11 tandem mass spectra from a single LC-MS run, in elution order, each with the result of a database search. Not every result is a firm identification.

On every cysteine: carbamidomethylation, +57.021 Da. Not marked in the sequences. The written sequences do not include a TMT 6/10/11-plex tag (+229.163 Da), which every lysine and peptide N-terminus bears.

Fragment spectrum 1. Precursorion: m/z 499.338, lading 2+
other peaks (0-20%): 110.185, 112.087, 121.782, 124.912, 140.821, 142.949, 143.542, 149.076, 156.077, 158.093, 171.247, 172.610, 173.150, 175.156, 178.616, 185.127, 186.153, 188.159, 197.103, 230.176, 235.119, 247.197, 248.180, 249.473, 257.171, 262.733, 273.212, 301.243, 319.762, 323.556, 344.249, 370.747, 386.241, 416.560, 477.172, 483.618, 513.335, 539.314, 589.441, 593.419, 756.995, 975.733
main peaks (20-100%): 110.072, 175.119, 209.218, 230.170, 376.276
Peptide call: no confident match
Observed mass: 996.661 Da

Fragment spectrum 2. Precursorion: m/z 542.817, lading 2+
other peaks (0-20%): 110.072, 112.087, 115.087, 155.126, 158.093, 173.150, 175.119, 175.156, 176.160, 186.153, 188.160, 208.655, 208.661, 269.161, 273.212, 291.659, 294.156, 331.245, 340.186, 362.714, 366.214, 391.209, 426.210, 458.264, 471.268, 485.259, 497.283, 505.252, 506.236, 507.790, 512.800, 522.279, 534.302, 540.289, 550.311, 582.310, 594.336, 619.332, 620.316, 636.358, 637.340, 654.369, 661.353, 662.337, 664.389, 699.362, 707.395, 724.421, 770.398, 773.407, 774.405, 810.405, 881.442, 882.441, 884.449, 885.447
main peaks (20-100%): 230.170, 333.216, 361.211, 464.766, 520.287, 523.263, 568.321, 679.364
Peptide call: MRAPPAGR, low, 50%; else another sequence or form, low, 50%
Observed mass: 1083.619 Da
Fragment ions: 175.119 y1, 497.283 y5, 568.321 y6, 724.421 y7, 362.714 y7++, 361.211 b1, 158.093 y1-NH3, 707.395 y7-NH3, 333.216 a1, 534.302 precursor-NH3++, 112.087 imm R-NH3, 230.170 cleaved tag

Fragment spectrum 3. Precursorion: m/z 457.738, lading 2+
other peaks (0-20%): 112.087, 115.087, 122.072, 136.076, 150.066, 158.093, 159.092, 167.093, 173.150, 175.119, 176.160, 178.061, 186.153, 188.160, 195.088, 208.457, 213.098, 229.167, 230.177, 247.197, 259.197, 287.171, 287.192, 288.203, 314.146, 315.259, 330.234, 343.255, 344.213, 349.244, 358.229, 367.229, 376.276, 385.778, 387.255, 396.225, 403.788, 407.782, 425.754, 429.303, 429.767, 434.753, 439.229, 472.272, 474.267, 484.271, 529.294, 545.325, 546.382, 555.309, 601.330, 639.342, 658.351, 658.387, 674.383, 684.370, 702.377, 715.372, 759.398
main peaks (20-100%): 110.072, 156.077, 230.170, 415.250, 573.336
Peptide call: not identified
Observed mass: 913.461 Da

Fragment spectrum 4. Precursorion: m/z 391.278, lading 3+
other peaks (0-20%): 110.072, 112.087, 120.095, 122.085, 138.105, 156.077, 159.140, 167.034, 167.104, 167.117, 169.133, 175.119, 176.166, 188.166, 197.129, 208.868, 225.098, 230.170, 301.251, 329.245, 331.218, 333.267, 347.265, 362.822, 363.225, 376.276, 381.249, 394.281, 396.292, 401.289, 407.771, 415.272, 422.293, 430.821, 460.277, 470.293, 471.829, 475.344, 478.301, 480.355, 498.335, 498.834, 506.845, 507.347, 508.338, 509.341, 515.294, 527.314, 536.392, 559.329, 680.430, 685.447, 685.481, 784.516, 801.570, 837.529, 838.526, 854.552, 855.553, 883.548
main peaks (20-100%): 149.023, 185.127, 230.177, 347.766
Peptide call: unassigned
Observed mass: 1170.812 Da

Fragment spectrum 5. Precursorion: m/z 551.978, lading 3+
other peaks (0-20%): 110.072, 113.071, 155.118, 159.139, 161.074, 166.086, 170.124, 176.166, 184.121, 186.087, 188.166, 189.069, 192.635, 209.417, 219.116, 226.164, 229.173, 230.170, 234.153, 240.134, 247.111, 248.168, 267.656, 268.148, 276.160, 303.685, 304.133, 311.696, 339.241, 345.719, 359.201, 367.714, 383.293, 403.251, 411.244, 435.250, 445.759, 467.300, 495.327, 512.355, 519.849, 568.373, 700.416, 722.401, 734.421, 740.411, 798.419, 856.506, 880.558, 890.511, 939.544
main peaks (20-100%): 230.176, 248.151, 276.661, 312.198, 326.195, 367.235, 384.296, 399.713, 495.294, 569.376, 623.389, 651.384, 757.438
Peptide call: no peptide assigned
Observed mass: 1652.912 Da

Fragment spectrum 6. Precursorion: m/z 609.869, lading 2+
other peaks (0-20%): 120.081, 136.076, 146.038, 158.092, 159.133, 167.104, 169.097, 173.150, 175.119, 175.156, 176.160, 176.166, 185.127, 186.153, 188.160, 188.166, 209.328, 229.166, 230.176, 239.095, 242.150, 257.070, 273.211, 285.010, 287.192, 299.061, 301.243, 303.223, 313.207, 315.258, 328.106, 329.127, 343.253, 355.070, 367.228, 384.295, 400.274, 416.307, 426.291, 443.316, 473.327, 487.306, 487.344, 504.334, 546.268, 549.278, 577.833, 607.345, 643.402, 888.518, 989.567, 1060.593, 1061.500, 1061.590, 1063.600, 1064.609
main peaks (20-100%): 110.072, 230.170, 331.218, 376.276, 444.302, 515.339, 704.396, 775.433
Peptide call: no confident match
Observed mass: 1217.723 Da

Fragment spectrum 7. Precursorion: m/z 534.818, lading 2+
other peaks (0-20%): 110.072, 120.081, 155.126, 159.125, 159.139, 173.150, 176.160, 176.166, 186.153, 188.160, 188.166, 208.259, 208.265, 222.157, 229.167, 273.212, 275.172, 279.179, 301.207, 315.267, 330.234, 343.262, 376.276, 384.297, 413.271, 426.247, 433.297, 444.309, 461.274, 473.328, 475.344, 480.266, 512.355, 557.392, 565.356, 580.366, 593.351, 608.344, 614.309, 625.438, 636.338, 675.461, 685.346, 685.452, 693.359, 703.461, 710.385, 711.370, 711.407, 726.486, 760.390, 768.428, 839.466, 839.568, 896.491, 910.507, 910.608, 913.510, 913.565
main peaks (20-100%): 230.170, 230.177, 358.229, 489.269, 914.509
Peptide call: unassigned
Observed mass: 1067.621 Da

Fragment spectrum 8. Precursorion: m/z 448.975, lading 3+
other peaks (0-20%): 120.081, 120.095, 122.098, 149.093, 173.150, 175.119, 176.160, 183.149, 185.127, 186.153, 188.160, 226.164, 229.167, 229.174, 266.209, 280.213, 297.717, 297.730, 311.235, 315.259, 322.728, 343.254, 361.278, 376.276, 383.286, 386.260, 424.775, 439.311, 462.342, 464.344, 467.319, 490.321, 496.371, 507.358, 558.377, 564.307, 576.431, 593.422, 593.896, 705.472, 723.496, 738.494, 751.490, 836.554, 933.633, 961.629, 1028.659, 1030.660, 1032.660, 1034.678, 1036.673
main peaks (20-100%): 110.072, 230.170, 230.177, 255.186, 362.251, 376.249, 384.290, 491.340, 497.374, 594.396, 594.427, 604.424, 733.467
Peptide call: no reliable match
Observed mass: 1343.903 Da

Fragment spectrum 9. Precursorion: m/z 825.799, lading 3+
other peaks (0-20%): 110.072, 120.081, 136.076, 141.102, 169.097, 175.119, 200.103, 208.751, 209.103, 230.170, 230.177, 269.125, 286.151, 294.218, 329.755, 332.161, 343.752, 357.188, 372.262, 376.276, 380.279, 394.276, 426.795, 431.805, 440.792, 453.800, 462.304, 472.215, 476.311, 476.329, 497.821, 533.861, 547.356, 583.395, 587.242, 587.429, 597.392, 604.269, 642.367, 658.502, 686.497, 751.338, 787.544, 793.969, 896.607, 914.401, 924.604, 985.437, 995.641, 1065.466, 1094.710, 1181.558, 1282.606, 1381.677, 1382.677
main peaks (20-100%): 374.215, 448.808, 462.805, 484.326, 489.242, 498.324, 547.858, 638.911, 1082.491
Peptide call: no peptide assigned
Observed mass: 2474.375 Da

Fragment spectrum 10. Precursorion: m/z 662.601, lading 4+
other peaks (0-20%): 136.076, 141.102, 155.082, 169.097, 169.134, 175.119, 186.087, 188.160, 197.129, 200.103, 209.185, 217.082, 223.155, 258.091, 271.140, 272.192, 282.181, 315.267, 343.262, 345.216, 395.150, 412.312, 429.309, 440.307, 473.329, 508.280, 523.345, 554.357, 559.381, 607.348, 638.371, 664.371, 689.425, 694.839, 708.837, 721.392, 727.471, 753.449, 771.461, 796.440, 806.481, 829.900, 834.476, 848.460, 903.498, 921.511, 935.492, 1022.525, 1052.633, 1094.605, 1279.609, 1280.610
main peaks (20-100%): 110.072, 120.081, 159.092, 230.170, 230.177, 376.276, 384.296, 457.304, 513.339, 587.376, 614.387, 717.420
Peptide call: none found
Observed mass: 2646.375 Da

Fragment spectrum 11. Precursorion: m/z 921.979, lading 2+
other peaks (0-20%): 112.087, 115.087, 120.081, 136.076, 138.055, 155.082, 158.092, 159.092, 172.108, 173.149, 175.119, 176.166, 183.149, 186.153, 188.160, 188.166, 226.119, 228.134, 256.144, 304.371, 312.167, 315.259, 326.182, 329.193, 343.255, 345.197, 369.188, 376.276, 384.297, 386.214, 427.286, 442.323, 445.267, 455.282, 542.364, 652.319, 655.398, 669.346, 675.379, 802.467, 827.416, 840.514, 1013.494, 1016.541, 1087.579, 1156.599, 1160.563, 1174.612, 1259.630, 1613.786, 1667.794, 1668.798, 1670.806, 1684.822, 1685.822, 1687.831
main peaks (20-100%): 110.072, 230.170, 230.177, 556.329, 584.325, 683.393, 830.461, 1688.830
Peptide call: unidentified
Observed mass: 1841.943 Da

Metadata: The sample was prepared from Homo sapiens. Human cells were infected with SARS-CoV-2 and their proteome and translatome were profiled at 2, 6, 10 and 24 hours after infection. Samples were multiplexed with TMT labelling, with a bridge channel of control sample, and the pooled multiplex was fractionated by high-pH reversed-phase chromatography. Experimental condition: run type: fraction series; material: cells; fraction: 7. Enzymatic digestion was performed using trypsin. The fragmentation method was HCD, and the measurements were made on Q Exactive HF.